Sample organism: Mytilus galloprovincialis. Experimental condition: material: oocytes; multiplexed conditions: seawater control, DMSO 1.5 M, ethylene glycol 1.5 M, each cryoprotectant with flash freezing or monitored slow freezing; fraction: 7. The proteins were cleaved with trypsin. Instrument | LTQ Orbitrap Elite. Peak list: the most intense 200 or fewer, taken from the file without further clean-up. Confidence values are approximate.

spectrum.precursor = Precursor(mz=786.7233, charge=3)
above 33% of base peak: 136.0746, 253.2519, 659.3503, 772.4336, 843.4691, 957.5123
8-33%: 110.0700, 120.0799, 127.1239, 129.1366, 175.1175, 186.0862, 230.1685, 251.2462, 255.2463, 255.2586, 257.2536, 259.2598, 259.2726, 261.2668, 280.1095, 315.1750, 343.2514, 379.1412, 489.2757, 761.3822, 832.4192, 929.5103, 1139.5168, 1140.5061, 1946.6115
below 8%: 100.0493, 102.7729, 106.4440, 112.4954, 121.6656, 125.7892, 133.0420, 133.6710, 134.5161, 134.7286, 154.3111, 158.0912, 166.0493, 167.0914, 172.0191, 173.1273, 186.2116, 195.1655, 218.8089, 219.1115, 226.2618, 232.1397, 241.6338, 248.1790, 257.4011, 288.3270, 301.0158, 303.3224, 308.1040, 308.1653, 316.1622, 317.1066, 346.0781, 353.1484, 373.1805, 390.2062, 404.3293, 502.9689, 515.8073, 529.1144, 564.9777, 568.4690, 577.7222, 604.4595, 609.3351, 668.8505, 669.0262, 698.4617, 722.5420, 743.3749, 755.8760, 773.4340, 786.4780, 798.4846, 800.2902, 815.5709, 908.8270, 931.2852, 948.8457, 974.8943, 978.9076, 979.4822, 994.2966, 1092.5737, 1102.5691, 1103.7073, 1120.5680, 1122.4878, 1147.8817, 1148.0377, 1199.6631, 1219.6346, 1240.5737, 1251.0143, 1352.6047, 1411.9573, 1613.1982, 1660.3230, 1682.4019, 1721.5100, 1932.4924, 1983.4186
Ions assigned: 175.12 y1 +R, 232.14 y2 +G, 390.21 y4 +GT, 489.28 y5 +V, 761.38 y8 +ANS, 832.42 y9 +A, 979.48 y10 +F, 1139.52 y11 +C(cam), 343.25 b1 +(tmt)-I, 659.35 b5, 772.43 b6 +I, 843.47 b7 +A, 957.51 b8 +N, 1120.57 b9 +Y, 1219.63 b10 +V, 158.09 y1-NH3, 315.18 y3-H2O, 316.16 y3-NH3, 373.18 y4-NH3, 743.37 y8-H2O, 1122.49 y11-NH3, 1102.57 b9-H2O, 1092.57 a9, 186.09 internal-AN, 219.11 internal-FA, 280.11 internal-C(cam)F-CO, 308.10 internal-C(cam)F, 317.11 internal-GSGD, 379.14 internal-C(cam)FA, 120.08 F immonium, 133.04 C(cam) immonium, 136.07 Y immonium, 230.17 tag ion, 127.12 tag reporter, 129.14 tag reporter, 773.43 b6 13C
Ranked matches:
1. (tmt)-IGSGDIANYVC(cam)FAANSVGTGR	near certain, 99%
Calculated monoisotopic mass: 2357.1637 Da; Precursor mass error: -6.6 ppm; Matched intensity: 52%; Bond coverage: 14 of 20; Organism: Mytilus galloprovincialis; Termini: one end was not made by the enzyme; Order taken from the database: G2-D5, A14-S16, G18-T19